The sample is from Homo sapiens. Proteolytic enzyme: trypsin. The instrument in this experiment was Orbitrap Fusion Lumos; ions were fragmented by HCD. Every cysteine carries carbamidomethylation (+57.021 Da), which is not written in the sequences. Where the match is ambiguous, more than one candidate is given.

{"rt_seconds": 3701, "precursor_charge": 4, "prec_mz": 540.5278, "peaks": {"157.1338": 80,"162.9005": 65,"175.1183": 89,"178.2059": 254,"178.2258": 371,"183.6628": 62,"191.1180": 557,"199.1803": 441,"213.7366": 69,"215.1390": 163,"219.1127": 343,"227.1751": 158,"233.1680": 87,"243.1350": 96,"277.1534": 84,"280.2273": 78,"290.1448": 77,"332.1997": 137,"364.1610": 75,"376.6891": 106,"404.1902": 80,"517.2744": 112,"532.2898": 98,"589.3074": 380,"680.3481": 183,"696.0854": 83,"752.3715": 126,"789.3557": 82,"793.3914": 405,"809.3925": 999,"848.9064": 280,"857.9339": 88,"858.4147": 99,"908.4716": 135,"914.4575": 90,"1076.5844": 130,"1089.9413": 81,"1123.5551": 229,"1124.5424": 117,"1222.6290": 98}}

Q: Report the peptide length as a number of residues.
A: Residues: 18.

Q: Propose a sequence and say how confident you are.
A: AFLIEPEHVNTVGYGK[GG]DR - firm

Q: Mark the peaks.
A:
m/z 175.1183: y1
m/z 191.1180: a2
m/z 199.1803: int(LI-CO)
m/z 215.1390: int(IE-CO)
m/z 219.1127: b2
m/z 227.1751: int(LI)
m/z 243.1350: int(IE)
m/z 290.1448: y2
m/z 332.1997: b3
m/z 364.1610: int(PEH)
m/z 376.6891: y5²⁺
m/z 532.2898: y3
m/z 589.3074: y4
m/z 680.3481: y11²⁺
m/z 752.3715: y5
m/z 793.3914: y13²⁺
m/z 809.3925: y6
m/z 848.9064: y14-H2O²⁺
m/z 908.4716: y7
m/z 914.4575: y15²⁺
m/z 1123.5551: y9
m/z 1222.6290: y10